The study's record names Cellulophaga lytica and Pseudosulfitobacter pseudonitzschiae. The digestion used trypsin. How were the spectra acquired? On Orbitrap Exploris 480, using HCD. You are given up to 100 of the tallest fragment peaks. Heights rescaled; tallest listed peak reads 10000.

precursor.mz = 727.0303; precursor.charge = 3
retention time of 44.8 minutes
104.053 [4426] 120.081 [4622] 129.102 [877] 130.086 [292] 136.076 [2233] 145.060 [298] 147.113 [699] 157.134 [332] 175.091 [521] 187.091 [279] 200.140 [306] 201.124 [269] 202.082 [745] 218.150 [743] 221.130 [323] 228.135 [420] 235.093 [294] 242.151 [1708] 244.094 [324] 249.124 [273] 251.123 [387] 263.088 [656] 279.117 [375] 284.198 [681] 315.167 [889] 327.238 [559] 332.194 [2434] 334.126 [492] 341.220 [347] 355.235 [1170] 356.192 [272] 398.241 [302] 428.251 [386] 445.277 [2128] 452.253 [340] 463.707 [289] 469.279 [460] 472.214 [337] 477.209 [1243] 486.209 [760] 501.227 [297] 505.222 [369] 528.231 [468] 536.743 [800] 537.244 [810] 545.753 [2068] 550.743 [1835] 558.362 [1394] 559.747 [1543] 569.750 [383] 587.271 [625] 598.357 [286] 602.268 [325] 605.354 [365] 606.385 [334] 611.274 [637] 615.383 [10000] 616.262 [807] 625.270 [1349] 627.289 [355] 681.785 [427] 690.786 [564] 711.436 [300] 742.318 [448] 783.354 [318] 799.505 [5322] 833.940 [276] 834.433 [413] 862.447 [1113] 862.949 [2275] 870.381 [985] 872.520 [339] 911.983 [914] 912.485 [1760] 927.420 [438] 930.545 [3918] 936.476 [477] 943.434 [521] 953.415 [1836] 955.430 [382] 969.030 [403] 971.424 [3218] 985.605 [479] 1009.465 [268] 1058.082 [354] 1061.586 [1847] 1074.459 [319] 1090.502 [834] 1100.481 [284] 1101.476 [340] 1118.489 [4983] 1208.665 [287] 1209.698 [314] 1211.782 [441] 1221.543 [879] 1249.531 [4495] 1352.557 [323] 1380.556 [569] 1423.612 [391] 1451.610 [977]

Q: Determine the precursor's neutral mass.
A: Evaluating 3 × (m/z − 1.00728) gives 2178.069 Da.

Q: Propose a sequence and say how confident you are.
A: SGYYRDQTFMMALGLLNAK (secure, 99%)

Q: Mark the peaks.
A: 104.053: imm(M) | 120.081: imm(F) | 129.102: y1-H2O | 130.086: y1-NH3 | 136.076: imm(Y) | 145.060: b2 | 147.113: y1 | 200.140: y2-H2O | 201.124: y2-NH3 | 218.150: y2 | 221.130: int TF-CO | 228.135: int LN | 235.093: int MM-CO | 242.151: int ALG | 244.094: int DQ | 249.124: int TF | 251.123: int FM-CO | 263.088: int MM | 279.117: int FM | 284.198: int LGL | 315.167: y3-NH3 | 332.194: y3 | 334.126: int MMA | 341.220: int LLN | 355.235: int ALGL | 398.241: int GLLN | 428.251: y4-NH3 | 445.277: y4 | 477.209: b8-H2O++ | 486.209: b8++ | 550.743: b9-H2O++ | 558.362: y5 | 559.747: b9++ | 598.357: y6-NH3 | 615.383: y6 | 616.262: b10-H2O++ | 625.270: b10++ | 627.289: b5 | 681.785: b11-H2O++ | 690.786: b11++ | 711.436: y7-NH3 | 742.318: b6 | 799.505: y8 | 870.381: b7 | 930.545: y9 | 936.476: y16++ | 943.434: a8 | 953.415: b8-H2O | 971.424: b8 | 1061.586: y10 | 1090.502: a9 | 1100.481: b9-H2O | 1101.476: b9-NH3 | 1118.489: b9 | 1208.665: y11 | 1221.543: a10 | 1249.531: b10 | 1423.612: a12 | 1451.610: b12

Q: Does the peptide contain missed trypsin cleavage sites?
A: After R5; 1 in total.

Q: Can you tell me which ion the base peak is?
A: m/z 615.383 corresponds to y6, i.e. the last 6 residues (GLLNAK), charge 1+.